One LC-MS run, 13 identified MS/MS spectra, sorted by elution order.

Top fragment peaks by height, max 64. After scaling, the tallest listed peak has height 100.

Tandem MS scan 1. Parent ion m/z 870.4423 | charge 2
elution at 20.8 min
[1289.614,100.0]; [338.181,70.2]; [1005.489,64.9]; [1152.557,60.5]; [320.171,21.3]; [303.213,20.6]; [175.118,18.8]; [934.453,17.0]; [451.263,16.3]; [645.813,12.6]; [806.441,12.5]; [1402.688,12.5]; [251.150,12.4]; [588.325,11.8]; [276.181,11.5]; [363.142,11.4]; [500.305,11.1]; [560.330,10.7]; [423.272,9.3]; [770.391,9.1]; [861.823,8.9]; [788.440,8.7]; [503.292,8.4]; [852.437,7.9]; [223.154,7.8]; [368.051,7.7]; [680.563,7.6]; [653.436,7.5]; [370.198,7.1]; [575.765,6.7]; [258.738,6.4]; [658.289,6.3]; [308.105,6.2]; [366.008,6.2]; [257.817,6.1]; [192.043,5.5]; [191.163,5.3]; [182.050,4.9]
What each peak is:
mz,ion
175.118,y1
223.154,int. HI-CO
251.150,int. HI
303.213,y2
320.171,b3-H2O
338.181,b3
423.272,a4
451.263,b4
503.292,y4
560.330,a5
588.325,b5
645.813,b12-H2O++
770.391,y13++
934.453,y8
1005.489,y9
1152.557,y10
1289.614,y11
1402.688,y12
Peptide candidates:
- LSHIHFASNTEAEKR (firm)

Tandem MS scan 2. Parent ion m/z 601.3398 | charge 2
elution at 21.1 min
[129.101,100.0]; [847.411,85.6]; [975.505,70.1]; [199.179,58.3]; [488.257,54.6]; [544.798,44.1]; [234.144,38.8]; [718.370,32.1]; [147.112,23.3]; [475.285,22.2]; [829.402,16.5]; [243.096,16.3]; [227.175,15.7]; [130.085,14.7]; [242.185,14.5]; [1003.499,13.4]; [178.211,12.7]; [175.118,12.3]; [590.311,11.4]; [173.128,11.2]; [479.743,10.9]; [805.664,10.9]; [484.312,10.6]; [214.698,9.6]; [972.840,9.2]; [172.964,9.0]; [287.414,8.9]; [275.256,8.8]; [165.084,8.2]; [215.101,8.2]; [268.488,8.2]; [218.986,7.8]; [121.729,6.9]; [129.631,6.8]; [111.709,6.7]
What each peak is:
mz,ion
129.101,y1-H2O
130.085,y1-NH3
147.112,y1
199.179,a2
227.175,b2
234.144,y2
242.185,int. LK
475.285,y4
479.743,y8-NH3++
484.312,b4
488.257,y8++
544.798,y9++
590.311,y5
718.370,y6
829.402,y7-H2O
847.411,y7
975.505,y8
Peptide candidates:
- LLKEQDQISK (firm)

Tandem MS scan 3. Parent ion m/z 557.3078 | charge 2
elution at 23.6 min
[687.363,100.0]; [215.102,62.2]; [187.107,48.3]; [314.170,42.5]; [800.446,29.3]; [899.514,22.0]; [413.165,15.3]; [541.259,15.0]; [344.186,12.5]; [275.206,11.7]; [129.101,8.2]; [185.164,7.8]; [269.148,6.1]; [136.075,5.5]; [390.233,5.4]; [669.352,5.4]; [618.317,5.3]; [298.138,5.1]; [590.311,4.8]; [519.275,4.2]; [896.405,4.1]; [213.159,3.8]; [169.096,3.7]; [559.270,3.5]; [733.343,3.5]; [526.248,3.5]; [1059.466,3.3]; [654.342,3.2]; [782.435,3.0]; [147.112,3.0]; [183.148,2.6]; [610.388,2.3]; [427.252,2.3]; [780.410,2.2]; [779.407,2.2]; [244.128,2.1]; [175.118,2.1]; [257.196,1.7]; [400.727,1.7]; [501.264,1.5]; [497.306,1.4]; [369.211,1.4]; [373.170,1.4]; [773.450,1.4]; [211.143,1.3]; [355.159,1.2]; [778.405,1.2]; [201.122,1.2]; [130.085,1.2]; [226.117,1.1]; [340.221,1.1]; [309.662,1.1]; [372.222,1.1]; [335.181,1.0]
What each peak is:
mz,ion
129.101,y1-H2O
130.085,y1-NH3
147.112,y1
169.096,int. PA
183.148,int. LP-CO
185.164,int. VL-CO
187.107,a2
211.143,int. LP
213.159,int. VL
215.102,b2
244.128,int. DK
257.196,y2-H2O
275.206,y2
298.138,int. PAE
314.170,b3
335.181,y6-H2O++
344.186,y6++
355.159,int. EDK-H2O
372.222,y3-H2O
373.170,int. EDK
390.233,y3
400.727,y7++
413.165,int. PAED
427.252,b4
501.264,y4-H2O
519.275,y4
541.259,int. PAEDK
590.311,y5
669.352,y6-H2O
687.363,y6
782.435,y7-H2O
800.446,y7
899.514,y8
Peptide candidates:
- DVVLPAEDKK (firm)
Looks chimeric with: KPISAIYYDGEKER [z=3] - y1 175.118, b5 497.306, b6 610.388, y5 618.317, y6 733.343, b7 773.450, y7 896.405, y8 1059.466

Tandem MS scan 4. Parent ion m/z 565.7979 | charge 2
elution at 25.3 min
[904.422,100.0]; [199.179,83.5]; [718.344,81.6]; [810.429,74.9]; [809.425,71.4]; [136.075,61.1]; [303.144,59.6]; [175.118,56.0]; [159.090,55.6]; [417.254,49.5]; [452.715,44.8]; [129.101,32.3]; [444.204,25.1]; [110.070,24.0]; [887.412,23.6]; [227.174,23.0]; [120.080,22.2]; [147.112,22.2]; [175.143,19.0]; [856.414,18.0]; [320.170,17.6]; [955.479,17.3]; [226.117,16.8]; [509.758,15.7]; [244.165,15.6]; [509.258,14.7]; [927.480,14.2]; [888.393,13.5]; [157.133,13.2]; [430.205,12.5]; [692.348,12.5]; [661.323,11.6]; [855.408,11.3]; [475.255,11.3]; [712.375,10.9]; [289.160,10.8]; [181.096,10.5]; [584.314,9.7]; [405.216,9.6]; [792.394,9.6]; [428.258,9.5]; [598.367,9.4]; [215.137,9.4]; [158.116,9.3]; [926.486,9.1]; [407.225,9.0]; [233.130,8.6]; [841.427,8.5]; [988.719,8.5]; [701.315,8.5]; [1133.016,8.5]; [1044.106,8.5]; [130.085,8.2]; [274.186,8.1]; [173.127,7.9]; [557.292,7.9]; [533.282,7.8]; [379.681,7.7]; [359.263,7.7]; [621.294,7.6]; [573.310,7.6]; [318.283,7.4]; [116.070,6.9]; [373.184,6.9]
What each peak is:
mz,ion
159.090,immonium W
199.179,a2
227.174,b2
289.160,y2
417.254,y3
444.204,y7-NH3++
452.715,y7++
509.258,y8++
509.758,y8++ isotope
661.323,y5
701.315,y6-NH3
718.344,y6
904.422,y7
Peptide candidates:
- LLWGEDKRN (firm)

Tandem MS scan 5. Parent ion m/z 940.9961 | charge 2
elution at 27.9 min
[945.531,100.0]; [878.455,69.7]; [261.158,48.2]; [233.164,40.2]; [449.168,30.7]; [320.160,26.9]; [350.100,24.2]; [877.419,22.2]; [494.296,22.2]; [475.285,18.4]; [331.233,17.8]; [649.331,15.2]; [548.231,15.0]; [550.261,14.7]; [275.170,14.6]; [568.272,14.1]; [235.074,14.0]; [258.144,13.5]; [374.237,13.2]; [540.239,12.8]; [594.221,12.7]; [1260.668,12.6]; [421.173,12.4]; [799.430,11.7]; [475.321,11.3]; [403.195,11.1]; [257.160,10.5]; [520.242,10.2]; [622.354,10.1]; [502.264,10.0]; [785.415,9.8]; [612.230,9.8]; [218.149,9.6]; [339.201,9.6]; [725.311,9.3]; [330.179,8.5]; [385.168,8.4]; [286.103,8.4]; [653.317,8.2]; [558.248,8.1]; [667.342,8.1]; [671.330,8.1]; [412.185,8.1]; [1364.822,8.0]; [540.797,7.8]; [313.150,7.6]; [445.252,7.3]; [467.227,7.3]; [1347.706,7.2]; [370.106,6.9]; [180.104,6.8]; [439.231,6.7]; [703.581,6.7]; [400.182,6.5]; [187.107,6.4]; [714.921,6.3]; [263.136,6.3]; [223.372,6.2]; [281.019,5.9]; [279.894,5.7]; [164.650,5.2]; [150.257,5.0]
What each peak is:
mz,ion
233.164,a2
261.158,b2
313.150,int. PGSA
400.182,int. PGSAS
475.321,y4
945.531,y10
1260.668,y13
1347.706,y14
Peptide candidates:
- LFVSSSSEVPGSASASIKK (good)

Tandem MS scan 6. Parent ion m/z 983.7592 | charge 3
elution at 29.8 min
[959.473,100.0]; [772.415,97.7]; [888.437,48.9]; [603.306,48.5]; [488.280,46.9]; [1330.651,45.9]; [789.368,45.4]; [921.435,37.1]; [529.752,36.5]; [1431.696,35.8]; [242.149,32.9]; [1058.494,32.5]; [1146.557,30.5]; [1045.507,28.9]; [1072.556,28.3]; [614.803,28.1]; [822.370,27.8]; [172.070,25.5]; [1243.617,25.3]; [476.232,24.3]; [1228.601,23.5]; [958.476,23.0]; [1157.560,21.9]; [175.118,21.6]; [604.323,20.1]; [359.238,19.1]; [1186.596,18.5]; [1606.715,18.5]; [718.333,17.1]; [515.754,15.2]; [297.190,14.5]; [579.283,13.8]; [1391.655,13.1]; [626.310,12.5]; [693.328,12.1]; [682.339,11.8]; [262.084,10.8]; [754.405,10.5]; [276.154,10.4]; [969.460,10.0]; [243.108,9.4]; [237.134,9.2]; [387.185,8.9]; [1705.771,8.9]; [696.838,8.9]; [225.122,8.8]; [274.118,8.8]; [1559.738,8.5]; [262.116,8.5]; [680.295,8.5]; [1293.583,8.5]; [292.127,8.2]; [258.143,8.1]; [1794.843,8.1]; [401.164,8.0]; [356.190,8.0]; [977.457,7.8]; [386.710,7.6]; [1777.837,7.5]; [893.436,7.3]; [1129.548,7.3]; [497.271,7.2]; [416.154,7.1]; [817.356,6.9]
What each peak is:
mz,ion
172.070,b2
258.143,y2-H2O
276.154,y2
297.190,int. PAK
356.190,int. NQL
386.710,y7++
387.185,y3-H2O
401.164,int. AVDD
416.154,b4-NH3
476.232,y4
497.271,int. PAKAE
604.323,y5
626.310,int. PAKAEE
754.405,y7-H2O
772.415,y7
958.476,y9
977.457,y18++
1045.507,y10
1146.557,y11
1293.583,y12
1606.715,y15-CH4SO
1705.771,y16-CH4SO
Peptide candidates:
- GNFNM[Oxidation]SSNQLAVDDFM[Oxidation]TSGEPAKAEEK (good)
Looks chimeric with: LQEQGHEVHVAYQTSGNIAVADDEALR [z=3] - y1 175.118, b2 242.149, y3 359.238, y4 488.280, y5 603.306, b6 693.328, y6 718.333, y7 789.368, b7 822.370, y8 888.437, b8 921.435, y9 959.473, b9 1058.494, y10 1072.556, b10 1157.560, y11 1186.596, b11 1228.601, y12 1243.617, y13 1330.651, b12 1391.655, y14 1431.696

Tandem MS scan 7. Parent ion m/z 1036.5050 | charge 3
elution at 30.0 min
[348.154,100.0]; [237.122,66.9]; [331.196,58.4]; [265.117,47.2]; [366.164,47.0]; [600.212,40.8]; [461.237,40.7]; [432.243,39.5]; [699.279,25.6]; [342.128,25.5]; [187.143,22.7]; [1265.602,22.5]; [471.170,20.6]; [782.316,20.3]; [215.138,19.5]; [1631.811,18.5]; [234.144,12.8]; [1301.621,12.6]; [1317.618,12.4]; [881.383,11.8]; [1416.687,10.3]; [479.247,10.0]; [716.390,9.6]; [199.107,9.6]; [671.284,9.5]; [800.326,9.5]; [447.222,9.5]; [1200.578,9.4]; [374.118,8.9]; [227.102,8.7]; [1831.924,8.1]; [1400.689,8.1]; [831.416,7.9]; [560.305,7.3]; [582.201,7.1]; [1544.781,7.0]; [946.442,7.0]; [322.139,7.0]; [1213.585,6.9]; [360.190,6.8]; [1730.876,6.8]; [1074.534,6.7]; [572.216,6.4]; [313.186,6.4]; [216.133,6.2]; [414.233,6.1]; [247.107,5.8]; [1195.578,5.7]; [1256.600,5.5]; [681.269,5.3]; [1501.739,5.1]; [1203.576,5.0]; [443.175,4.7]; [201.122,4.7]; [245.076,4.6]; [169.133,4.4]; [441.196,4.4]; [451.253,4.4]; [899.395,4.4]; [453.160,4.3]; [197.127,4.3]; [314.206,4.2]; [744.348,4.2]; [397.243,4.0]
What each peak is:
mz,ion
169.133,int. VP-CO
187.143,int. TI-CO
197.127,int. VP
199.107,int. TP
201.122,int. VT
215.138,int. TI
216.133,y2-H2O
227.102,int. PE
234.144,y2
237.122,a2
245.076,int. ED
247.107,b2-H2O
265.117,b2
313.186,y3-H2O
314.206,int. TIV
331.196,y3
342.128,int. PED
348.154,b3-H2O
366.164,b3
374.118,int. EDE
414.233,y4-H2O
432.243,y4
441.196,int. VPED
451.253,a4
461.237,b4-H2O
471.170,int. PEDE
479.247,b4
560.305,b5-H2O
600.212,int. PEDEE
699.279,int. PEDEEV
716.390,y7
831.416,y8
946.442,y9
1074.534,y10
1203.576,y11
1256.600,y23-H2O++
1265.602,y23++
1317.618,y12
1416.687,y13
1544.781,y14
1631.811,y15
1730.876,y16
1831.924,y17
Peptide candidates:
- TYTIVPEDEEVTVSKVNEKDDNAVTPSK (firm)

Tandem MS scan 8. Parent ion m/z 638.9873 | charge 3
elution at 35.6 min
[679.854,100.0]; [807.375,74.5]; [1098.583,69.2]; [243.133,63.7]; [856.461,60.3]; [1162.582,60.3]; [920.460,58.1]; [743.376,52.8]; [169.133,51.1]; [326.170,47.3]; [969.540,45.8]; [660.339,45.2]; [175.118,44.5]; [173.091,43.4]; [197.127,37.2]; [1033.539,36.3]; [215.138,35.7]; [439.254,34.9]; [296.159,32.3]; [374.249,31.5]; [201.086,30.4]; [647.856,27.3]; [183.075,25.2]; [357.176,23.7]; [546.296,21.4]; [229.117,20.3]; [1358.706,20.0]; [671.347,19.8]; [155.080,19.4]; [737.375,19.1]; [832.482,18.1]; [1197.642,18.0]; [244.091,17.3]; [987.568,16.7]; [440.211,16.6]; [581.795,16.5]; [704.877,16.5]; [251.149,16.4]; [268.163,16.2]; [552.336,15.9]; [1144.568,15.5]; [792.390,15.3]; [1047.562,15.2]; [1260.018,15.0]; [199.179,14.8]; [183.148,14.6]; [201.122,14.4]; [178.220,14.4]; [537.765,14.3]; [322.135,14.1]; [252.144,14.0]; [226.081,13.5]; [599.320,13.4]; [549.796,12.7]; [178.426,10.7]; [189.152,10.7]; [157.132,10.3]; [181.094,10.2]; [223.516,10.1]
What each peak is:
mz,ion
169.133,int. PV-CO
173.091,a2
175.118,y1
183.075,b2-H2O
197.127,int. PV
201.086,b2
201.122,int. VE-CO
215.138,int. LE-CO
226.081,int. EN-H2O
229.117,int. VE
243.133,int. LE
244.091,int. EN
296.159,b3-H2O
326.170,int. PVE
357.176,int. LEN
374.249,y3
439.254,int. PVEL
440.211,int. ENPV
546.296,y5
549.796,y10-CH4SO++
552.336,int. PVELL
581.795,y10++
647.856,y12-CH4SO++
660.339,y6
671.347,y12-NH3++
679.854,y12++
743.376,y7-CH4SO
792.390,y14-H2O++
807.375,y7
856.461,y8-CH4SO
920.460,y8
969.540,y9-CH4SO
1033.539,y9
1098.583,y10-CH4SO
1144.568,y10-H2O
1162.582,y10
1358.706,y12
Peptide candidates:
- EALENPVELLM[Oxidation]NGDAKR (firm)

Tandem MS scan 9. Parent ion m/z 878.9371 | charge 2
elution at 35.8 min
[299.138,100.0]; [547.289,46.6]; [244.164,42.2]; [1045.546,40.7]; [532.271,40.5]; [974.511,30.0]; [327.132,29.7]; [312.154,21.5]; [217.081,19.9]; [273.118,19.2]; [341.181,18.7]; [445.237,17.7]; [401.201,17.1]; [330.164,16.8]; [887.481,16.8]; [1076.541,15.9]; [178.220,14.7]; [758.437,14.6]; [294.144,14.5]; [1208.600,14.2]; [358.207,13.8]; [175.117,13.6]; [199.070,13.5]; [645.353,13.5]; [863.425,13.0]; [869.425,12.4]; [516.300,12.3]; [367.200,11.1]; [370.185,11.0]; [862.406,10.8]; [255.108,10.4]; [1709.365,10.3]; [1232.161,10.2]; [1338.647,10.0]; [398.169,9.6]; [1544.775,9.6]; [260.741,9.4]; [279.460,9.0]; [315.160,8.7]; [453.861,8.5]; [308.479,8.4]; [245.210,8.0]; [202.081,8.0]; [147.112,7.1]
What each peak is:
mz,ion
147.112,y1
199.070,int. SE-H2O
202.081,int. NS
217.081,int. SE
244.164,y2
255.108,int. ANS-H2O
273.118,int. ANS
299.138,a2
312.154,int. SEI-H2O
327.132,b2
330.164,int. SEI
341.181,y3-NH3
358.207,y3
398.169,b3
401.201,int. LASE
445.237,y4
532.271,y5
645.353,y6
758.437,y7
887.481,y8
974.511,y9
1045.546,y10
Peptide candidates:
- YYANSLASEIISSNPK (firm)

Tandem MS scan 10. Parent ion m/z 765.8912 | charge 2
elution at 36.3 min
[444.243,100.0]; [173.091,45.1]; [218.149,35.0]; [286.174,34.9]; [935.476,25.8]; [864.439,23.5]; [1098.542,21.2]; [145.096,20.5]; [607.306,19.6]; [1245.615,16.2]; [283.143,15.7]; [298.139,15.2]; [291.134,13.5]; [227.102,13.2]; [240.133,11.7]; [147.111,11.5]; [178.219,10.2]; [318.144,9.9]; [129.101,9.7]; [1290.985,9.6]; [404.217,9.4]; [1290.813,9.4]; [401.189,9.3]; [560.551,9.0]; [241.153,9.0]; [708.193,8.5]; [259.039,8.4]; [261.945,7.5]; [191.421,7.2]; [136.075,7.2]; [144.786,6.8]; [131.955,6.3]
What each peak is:
mz,ion
129.101,y1-H2O
136.075,immonium Y
145.096,a2
147.111,y1
173.091,b2
218.149,y2
227.102,int. PE
286.174,b3
298.139,int. PEA
404.217,y7++
444.243,y4
607.306,y5
864.439,y8
935.476,y9
1098.542,y10
1245.615,y11
Peptide candidates:
- TAIFYAGSIYPEAK (firm)

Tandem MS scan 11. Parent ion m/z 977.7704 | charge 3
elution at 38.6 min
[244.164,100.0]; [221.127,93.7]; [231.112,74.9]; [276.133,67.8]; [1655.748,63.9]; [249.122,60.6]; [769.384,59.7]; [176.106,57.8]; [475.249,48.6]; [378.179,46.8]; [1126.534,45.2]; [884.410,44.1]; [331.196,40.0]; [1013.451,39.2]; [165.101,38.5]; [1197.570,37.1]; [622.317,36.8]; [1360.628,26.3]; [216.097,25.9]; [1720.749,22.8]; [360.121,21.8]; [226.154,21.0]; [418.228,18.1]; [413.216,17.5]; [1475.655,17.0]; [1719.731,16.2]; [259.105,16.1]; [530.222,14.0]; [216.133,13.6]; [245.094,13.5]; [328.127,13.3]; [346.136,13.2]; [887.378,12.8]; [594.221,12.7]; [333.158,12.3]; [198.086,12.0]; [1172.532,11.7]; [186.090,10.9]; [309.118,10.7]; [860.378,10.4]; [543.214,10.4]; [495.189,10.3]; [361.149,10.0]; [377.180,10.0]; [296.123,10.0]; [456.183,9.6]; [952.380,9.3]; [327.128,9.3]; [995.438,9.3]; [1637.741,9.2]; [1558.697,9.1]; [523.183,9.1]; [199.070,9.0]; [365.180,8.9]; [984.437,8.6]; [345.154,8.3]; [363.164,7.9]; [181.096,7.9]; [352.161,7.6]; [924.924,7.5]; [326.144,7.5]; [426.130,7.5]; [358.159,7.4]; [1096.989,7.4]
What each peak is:
mz,ion
198.086,int. QS-H2O
216.097,int. QS
216.133,int. SK
221.127,a2
226.154,y2-H2O
231.112,b2-H2O
244.164,y2
245.094,int. PM[Oxidation]
249.122,b2
259.105,int. SNG
276.133,int. FQ
331.196,y3
345.154,int. FQS-H2O
346.136,int. SNGS
352.161,int. FFG
358.159,int. LED
360.121,int. PM[Oxidation]D
363.164,int. FQS
377.180,int. TFQ
378.179,b3-H2O
418.228,y4
426.130,int. M[Oxidation]DY
475.249,y5
523.183,int. PM[Oxidation]DY
594.221,int. PM[Oxidation]DYA
622.317,y6
769.384,y7
860.378,y15++
884.410,y8
995.438,y9-H2O
1013.451,y9
1096.989,y20++
1126.534,y10
1197.570,y11
1360.628,y12
1475.655,y13
1558.697,y14-CH4SO
1655.748,y15-CH4SO
Peptide candidates:
- FTFQSQSNGSKPM[Oxidation]DYALEDFFGSSPK (firm)

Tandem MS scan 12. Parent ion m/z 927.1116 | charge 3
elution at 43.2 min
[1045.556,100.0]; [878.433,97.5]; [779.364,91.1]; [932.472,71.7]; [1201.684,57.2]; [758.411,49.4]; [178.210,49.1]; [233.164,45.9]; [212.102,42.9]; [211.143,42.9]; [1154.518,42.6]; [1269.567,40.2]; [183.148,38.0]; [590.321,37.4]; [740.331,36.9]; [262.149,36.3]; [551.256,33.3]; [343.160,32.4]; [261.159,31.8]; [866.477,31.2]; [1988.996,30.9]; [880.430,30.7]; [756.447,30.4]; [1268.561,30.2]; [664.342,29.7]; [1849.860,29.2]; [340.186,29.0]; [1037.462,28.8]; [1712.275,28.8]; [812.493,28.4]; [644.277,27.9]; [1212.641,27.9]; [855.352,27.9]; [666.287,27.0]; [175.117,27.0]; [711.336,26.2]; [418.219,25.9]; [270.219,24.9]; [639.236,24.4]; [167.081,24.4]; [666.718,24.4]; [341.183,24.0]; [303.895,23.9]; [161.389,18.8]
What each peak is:
mz,ion
175.117,y1
233.164,a2
261.159,b2
262.149,y2
740.331,y5
855.352,y6
1154.518,y8
1268.561,y9
1269.567,y9 isotope
1849.860,y14
Peptide candidates:
- FLNSPLEEPELNKNWLDYWESR (good)

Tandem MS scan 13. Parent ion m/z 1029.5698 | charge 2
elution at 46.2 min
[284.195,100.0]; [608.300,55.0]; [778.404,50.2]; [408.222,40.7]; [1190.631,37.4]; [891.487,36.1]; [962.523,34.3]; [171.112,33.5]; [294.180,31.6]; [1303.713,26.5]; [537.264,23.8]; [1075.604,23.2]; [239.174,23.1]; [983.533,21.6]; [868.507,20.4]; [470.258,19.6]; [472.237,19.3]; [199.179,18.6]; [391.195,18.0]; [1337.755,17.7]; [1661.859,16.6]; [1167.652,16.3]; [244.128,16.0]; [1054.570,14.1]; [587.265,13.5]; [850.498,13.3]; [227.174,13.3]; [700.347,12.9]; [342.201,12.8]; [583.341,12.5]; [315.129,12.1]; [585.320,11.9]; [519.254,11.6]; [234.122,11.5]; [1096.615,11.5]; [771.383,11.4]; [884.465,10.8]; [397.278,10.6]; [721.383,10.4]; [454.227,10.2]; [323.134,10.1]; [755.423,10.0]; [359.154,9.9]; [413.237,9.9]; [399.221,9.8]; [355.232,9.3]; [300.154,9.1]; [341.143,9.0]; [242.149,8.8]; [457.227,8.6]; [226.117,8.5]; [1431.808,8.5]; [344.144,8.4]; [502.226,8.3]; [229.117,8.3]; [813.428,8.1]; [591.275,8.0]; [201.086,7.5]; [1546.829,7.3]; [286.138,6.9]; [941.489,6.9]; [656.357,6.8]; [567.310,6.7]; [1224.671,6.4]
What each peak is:
mz,ion
171.112,b2
199.179,int. LL-CO
201.086,int. AE
227.174,int. LL
229.117,int. ID
242.149,int. ALG
244.128,int. DK
284.195,b3
294.180,y2
300.154,int. DLA
315.129,int. AEN
342.201,int. LID
344.144,int. IDD
355.232,int. LALG
359.154,int. DDK
391.195,y3-NH3
397.278,b4
408.222,y3
413.237,int. IDLA
457.227,int. LIDD
472.237,int. IDDK
519.254,y4-H2O
537.264,y4
591.275,y5-NH3
608.300,y5
721.383,y6
755.423,b7
778.404,y7
850.498,b8-H2O
868.507,b8
891.487,y8
962.523,y9
983.533,b9
1075.604,y10
1096.615,b10
1167.652,b11
1190.631,y11
1303.713,y12
1337.755,b13
1431.808,y13
1546.829,y14
1661.859,y15
Peptide candidates:
- GLLIDDKIDLALGIAENFK (firm)

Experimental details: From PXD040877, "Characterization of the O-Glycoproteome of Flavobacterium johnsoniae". In terms of species, the sample is from Flavobacterium johnsoniae UW101. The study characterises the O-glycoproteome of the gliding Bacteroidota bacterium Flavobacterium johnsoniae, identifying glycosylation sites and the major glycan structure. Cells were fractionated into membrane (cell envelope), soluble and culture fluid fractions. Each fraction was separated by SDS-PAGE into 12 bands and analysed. Experimental condition: strain: UW101; material: soluble fraction; extract: SDS-PAGE gel bands, trypsin digest. Proteolysis: trypsin. Acquired on Orbitrap Fusion Lumos.